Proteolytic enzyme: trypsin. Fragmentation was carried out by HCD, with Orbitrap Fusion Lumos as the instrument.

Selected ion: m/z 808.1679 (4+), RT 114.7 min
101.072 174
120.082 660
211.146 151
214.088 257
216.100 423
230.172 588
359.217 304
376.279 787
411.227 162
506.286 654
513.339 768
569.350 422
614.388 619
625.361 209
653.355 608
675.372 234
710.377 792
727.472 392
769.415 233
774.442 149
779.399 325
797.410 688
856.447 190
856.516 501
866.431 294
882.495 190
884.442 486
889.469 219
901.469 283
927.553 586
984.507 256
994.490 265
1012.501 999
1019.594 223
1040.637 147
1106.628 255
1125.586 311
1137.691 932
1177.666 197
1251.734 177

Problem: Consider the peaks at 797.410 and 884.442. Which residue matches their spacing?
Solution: Delta = 87.032; match: serine (S) (residue mass 87.032).

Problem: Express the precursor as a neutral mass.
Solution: Multiplying (m/z − 1.00728) by 4 gives a neutral mass of 3228.642 Da.

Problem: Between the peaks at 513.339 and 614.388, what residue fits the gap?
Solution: The distance between the peaks is 101.049, which fits the residue mass of threonine (T), 101.048.

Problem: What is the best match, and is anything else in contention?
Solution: [TMT6plex]-EFFGSSQLSQFM[Oxidation]DQTNPLAELTHK[TMT6plex], very high

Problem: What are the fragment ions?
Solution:
ion	m/z
b7	1012.50
y8	1137.69
b4	710.38
y1	376.28
y2	513.34
b5	797.41
Imm-F	120.08
b2	506.29
y3	614.39
b3	653.36
whole tag	230.17
y6	927.55
y5	856.52
b6	884.44
int. SQ	216.10
y8 2+	569.35
y4	727.47
b5-H2O	779.40
b8	1125.59
b1	359.22
b6-H2O	866.43
b7-H2O	994.49
a7	984.51
a5	769.42
a3	625.36
a6	856.45
y9	1251.73
Imm-Q	101.07
int. PLAE	411.23
int. PL	211.15
y7	1040.64

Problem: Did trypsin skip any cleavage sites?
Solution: Missed sites: 0.